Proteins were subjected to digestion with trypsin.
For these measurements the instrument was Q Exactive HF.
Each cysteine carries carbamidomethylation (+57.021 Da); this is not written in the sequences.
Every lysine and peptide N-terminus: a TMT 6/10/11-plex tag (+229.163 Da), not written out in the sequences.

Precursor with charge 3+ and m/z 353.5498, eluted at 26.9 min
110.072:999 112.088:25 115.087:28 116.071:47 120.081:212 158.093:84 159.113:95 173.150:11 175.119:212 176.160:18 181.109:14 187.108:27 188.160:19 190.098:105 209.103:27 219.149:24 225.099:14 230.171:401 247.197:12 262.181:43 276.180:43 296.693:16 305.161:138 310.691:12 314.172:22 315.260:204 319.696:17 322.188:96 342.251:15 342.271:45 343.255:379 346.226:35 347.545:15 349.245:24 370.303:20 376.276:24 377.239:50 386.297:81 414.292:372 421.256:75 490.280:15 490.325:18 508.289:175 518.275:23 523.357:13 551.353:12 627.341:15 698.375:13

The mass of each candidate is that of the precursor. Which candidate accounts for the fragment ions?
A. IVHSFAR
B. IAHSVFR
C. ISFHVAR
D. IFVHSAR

The answer is B.

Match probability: 0.99
Identified fragments: 110.072: imm H | 112.088: imm R-NH3 | 120.081: imm F | 158.093: y1-NH3 | 159.113: int SV-CO | 175.119: y1 | 181.109: int AH-CO | 187.108: int SV | 209.103: int AH | 225.099: int HS | 230.171: whole tag | 276.180: b3^2 | 305.161: y2-NH3 | 310.691: b4-H2O^2 | 314.172: y5-H2O^2 | 315.260: a1 | 319.696: b4^2 | 322.188: y2 | 343.255: b1 | 347.545: precursor-H2O^3 | 386.297: a2 | 414.292: b2 | 421.256: y3 | 490.280: y4-H2O | 508.289: y4 | 523.357: a3 | 551.353: b3 | 627.341: y5-H2O | 698.375: y6-H2O